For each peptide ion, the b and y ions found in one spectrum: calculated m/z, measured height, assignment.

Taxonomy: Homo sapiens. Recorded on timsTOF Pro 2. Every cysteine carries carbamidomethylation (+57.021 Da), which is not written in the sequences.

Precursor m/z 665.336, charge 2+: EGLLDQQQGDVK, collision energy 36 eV
[246.181, 56%] [y2]
[300.155, 40%] [b3]
[418.230, 50%] [y4]
[546.288, 37%] [y5]
[674.347, 28%] [y6]
[802.405, 44%] [y7]
[917.432, 100%] [y8]
[1030.516, 36%] [y9]
[1200.622, 19%] [y11]

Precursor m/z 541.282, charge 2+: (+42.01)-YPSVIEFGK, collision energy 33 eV
[351.203, 31%] [y3]
[390.166, 59%] [b3]
[480.245, 100%] [y4]
[489.234, 9%] [b4]
[593.329, 55%] [y5]

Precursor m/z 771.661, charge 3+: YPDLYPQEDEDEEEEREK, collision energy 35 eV
[410.196, 61%] [y6++]
[474.717, 53%] [y7++]
[489.234, 35%] [b4]
[596.752, 51%] [y9++]
[652.298, 80%] [b5]
[654.265, 48%] [y10++]
[690.342, 42%] [y5]
[749.350, 41%] [b6]
[819.384, 19%] [y6]
[831.342, 100%] [y13++]
[877.409, 33%] [b7]
[912.874, 41%] [y14++]
[969.416, 35%] [y15++]
[1026.929, 31%] [y16++]
[1063.454, 29%] [y8]
[1075.456, 45%] [y17++]
[1365.548, 13%] [b11]
[1564.625, 25%] [y12]

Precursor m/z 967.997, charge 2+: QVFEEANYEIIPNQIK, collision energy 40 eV
[599.351, 100%] [y5]
[633.288, 80%] [b5]
[704.325, 68%] [b6]
[712.435, 81%] [y6]
[818.368, 10%] [b7]
[954.562, 60%] [y8]
[981.431, 82%] [b8]
[1117.625, 44%] [y9]
[1223.558, 55%] [b10]
[1231.668, 97%] [y10]
[1302.705, 16%] [y11]
[1336.642, 35%] [b11]